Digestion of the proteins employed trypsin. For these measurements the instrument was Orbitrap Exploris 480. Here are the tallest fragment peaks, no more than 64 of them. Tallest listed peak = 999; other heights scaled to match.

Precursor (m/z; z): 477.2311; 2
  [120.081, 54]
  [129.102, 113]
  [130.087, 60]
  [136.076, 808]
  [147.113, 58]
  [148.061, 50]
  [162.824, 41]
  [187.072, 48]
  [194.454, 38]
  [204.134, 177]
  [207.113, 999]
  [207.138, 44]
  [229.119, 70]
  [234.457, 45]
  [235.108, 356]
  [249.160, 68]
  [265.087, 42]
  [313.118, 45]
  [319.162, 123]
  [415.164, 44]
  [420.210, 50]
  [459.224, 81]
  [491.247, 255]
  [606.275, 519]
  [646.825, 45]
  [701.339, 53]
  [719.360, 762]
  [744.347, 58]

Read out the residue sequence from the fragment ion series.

For the precursor at m/z 477.2311 in charge state 2+, the neutral mass is 952.448 Da.

y series | from C-terminus | start H2O + H+ (19.018):
y1 147.113: +128.095 = K
y2 204.134: +57.021 = G
y3 319.162: +115.028 = D
y4 420.210: +101.048 = T
y5 491.247: +71.037 = A
y6 606.275: +115.028 = D
y7 719.360: +113.085 = L/I
From the end of the y ladder to the whole peptide (MH+): 234.09 = tentatively A + Y, or F + S, or H + P, order unknown

The steps fix [234.09 Da]LDATDGK, where a mass stands for residues that they leave open. Mass does not tell L from I, so L stands for either.

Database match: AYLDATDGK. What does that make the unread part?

AY accounts for the 234.09 gap (calc. 234.100).
Its calculated mass is 952.450 Da, and the precursor gives 952.448.

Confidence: 0.99
Identified fragments:
mz,ion
129.102,y1-H2O
130.087,y1-NH3
136.076,imm Y
147.113,y1
187.072,internal DA
204.134,y2
207.113,a2
229.119,internal LD
235.108,b2
319.162,y3
420.210,y4
491.247,y5
606.275,y6
719.360,y7